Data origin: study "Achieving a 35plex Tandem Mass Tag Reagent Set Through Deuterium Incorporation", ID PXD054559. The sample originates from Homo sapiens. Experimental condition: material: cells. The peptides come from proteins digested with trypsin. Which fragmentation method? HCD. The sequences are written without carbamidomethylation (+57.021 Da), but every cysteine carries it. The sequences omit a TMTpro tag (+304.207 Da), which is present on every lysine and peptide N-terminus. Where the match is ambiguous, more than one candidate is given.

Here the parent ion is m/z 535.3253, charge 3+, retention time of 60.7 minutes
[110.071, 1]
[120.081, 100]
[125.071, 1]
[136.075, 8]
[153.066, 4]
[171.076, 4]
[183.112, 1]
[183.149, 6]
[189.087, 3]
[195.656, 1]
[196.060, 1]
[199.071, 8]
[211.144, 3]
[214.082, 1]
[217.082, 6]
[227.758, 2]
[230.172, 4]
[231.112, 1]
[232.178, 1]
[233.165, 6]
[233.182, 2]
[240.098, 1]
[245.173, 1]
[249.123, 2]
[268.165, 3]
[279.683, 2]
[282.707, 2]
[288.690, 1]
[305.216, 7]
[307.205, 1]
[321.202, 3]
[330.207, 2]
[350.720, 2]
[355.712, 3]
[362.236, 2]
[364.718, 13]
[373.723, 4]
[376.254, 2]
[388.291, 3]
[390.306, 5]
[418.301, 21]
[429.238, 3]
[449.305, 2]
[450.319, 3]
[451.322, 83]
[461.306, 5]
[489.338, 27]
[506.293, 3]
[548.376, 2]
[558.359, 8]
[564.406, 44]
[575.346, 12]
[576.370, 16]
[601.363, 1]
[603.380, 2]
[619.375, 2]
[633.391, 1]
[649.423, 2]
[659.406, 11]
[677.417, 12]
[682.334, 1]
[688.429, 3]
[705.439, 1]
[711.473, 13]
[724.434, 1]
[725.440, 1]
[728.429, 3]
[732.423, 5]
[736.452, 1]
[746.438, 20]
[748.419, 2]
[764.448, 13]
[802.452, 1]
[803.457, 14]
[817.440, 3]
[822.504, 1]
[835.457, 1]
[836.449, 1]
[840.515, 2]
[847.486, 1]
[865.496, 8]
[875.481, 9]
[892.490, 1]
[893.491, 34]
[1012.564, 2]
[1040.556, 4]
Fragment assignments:
451.322	y1
564.406	y2
282.707	y2++
711.473	y3
840.515	y4
418.301	b1
489.338	b2
576.370	b3
677.417	b4
764.448	b5
893.491	b6
1040.556	b7
822.504	y4-H2O
506.293	y6-NH3++
558.359	b3-H2O
659.406	b4-H2O
746.438	b5-H2O
875.481	b6-H2O
390.306	a1
548.376	a3
649.423	a4
736.452	a5
865.496	a6
1012.564	a7
171.076	internal ST-H2O
189.087	internal ST
199.071	internal SE-H2O
217.082	internal SE
120.081	immonium F
305.216	intact tag
Assignment: IASTSEFLK
Est. probability: 99%
PTMs: only the fixed ones; Molecular formula: C61[13C]14H124N12[15N]4O21; Mass error: +3.9 ppm; Share of listed intensity explained: 75%; Bonds covered: 8 of 8; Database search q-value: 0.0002; From protein: Phosphatidylinositol 4-phosphate 3-kinase C2 domain-containing subunit alpha (PIK3C2A, O00443); Organism: Homo sapiens; Neutral mass: 1602.954 Da